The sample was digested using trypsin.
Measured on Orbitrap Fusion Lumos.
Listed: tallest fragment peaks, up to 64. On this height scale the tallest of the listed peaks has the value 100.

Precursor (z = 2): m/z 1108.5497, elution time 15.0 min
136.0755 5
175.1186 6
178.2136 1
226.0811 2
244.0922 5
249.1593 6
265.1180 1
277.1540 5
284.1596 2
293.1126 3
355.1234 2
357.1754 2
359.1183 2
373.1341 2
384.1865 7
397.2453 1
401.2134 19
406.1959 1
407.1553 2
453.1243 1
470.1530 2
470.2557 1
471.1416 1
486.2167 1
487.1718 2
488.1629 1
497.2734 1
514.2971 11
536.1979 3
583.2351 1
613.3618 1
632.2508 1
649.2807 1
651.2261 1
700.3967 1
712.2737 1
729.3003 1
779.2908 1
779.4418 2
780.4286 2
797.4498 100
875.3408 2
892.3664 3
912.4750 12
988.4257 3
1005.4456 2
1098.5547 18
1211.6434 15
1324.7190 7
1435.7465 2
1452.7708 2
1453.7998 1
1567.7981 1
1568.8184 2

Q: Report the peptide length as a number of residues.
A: Peptide length = 18 residues.

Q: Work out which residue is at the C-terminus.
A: R = arginine.

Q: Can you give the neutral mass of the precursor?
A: A neutral mass of 2215.085 Da follows from (m/z − 1.00728) × 2.

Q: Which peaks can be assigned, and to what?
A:
| m/z | ion |
|---|---|
| 175.1186 | y1 |
| 401.2134 | y3 |
| 514.2971 | y4 |
| 613.3618 | y5 |
| 700.3967 | y6 |
| 797.4498 | y7 |
| 912.4750 | y8 |
| 1098.5547 | y9 |
| 1211.6434 | y10 |
| 1324.7190 | y11 |
| 1452.7708 | y12 |
| 1567.7981 | y13 |
| 277.1540 | b2 |
| 406.1959 | b3 |
| 649.2807 | b5 |
| 892.3664 | b7 |
| 1005.4456 | b8 |
| 384.1865 | y3-NH3 |
| 497.2734 | y4-NH3 |
| 779.4418 | y7-H2O |
| 780.4286 | y7-NH3 |
| 1435.7465 | y12-NH3 |
| 632.2508 | b5-NH3 |
| 875.3408 | b7-NH3 |
| 988.4257 | b8-NH3 |
| 249.1593 | a2 |
| 226.0811 | internal-EN-H2O |
| 244.0922 | internal-EN |
| 265.1180 | internal-YE-CO |
| 284.1596 | internal-PSV |
| 293.1126 | internal-YE |
| 355.1234 | internal-ENE-H2O |
| 357.1754 | internal-DQL |
| 359.1183 | internal-NED |
| 373.1341 | internal-ENE |
| 397.2453 | internal-PSVL |
| 407.1553 | internal-YEN |
| 470.2557 | internal-DQLL |
| 486.2167 | internal-EDQL |
| 488.1629 | internal-ENED |
| 536.1979 | internal-YENE |
| 136.0755 | Imm-Y |

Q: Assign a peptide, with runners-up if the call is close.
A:
1) IYENEDQLLWDPSVLPER - 99%